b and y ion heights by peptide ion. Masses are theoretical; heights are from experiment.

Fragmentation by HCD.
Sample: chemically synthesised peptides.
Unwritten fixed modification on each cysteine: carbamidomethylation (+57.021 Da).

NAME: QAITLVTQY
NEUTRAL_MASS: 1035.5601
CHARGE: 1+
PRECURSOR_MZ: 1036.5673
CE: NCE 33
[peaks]
(200.103; 478) <b2>
(310.140; 155) <y2>
(313.187; 740) <b3>
(411.187; 259) <y3>
(414.235; 999) <b4>
(527.319; 455) <b5>
(623.340; 29) <y5>
(626.387; 203) <b6>
(724.388; 41) <y6>
(727.435; 60) <b7>
(837.472; 45) <y7>
(855.493; 19) <b8>

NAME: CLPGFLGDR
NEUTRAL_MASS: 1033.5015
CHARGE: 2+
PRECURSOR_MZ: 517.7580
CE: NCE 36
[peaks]
(175.119; 292) <y1>
(274.122; 54) <b2>
(290.146; 8) <y2>
(347.167; 80) <y3>
(371.175; 10) <b3>
(381.201; 143) <y7^2>
(460.251; 79) <y4>
(607.320; 104) <y5>
(664.341; 287) <y6>
(761.394; 999) <y7>

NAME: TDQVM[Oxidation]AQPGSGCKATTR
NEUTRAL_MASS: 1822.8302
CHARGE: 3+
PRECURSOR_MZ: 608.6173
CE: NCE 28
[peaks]
(217.082; 134) <b2>
(345.140; 237) <b3>
(444.209; 117) <b4>
(517.756; 763) <y10^2>
(581.785; 90) <y11^2>
(617.304; 375) <y12^2>
(690.822; 999) <y13^2>
(740.356; 526) <y14^2>
(790.340; 88) <b7>
(804.385; 194) <y15^2>
(1034.505; 180) <y10>

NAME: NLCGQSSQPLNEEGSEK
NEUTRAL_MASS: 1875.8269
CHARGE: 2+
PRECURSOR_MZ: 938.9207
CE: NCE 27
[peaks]
(228.134; 78) <b2>
(388.165; 121) <b3>
(420.209; 93) <y4>
(549.251; 110) <y5>
(573.245; 86) <b5>
(678.294; 88) <y6>
(792.337; 151) <y7>
(825.357; 179) <y15^2>
(875.368; 81) <b8>
(1002.474; 999) <y9>
(1130.532; 104) <y10>
(1217.564; 238) <y11>
(1304.596; 275) <y12>
(1489.677; 246) <y14>
(1649.707; 74) <y15>

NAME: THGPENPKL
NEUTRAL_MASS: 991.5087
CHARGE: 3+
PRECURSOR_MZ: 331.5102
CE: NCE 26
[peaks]
(132.102; 59) <y1>
(179.128; 305) <y3^2>
(197.098; 25) <b4^2>
(239.114; 570) <b2>
(260.197; 481) <y2>
(261.619; 103) <b5^2>
(296.135; 741) <b3>
(318.640; 15) <b6^2>
(357.250; 999) <y3>
(393.188; 66) <b4>
(471.293; 193) <y4>
(522.231; 458) <b5>
(636.274; 47) <b6>

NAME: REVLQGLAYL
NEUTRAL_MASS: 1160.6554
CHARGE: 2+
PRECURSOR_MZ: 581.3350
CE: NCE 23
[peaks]
(132.102; 97) <y1>
(286.151; 5) <b2>
(295.165; 669) <y2>
(313.685; 6) <b5^2>
(342.195; 40) <b6^2>
(366.202; 101) <y3>
(385.219; 22) <b3>
(398.737; 279) <b7^2>
(434.256; 582) <b8^2>
(479.286; 8) <y4>
(498.303; 48) <b4>
(515.788; 178) <b9^2>
(536.308; 29) <y5>
(626.362; 111) <b5>
(664.366; 21) <y6>
(683.383; 91) <b6>
(777.451; 8) <y7>
(796.468; 272) <b7>
(867.505; 999) <b8>
(1030.568; 151) <b9>

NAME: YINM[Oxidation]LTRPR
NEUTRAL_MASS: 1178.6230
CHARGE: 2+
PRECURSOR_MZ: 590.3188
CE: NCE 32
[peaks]
(175.119; 496) <y1>
(272.172; 999) <y2>
(277.155; 811) <b2>
(321.706; 142) <y5^2>
(391.198; 496) <b3>
(395.224; 135) <y6^2>
(428.273; 86) <y3>
(452.245; 590) <y7^2>
(508.787; 240) <y8^2>
(529.320; 401) <y4>
(538.233; 189) <b4>
(642.405; 298) <y5>
(789.440; 63) <y6>
(903.483; 382) <y7>
(908.466; 225) <b7>

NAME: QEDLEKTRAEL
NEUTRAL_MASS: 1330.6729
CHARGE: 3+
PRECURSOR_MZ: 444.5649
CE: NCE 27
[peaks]
(132.102; 434) <y1>
(258.108; 27) <b2>
(261.145; 10) <y2>
(332.182; 7) <y3>
(359.216; 192) <y6^2>
(373.135; 23) <b3>
(423.738; 277) <y7^2>
(480.280; 452) <y8^2>
(486.219; 11) <b4>
(488.283; 85) <y4>
(537.793; 999) <y9^2>
(589.330; 446) <y5>
(602.314; 358) <y10^2>
(615.262; 11) <b5>
(717.425; 209) <y6>
(846.468; 95) <y7>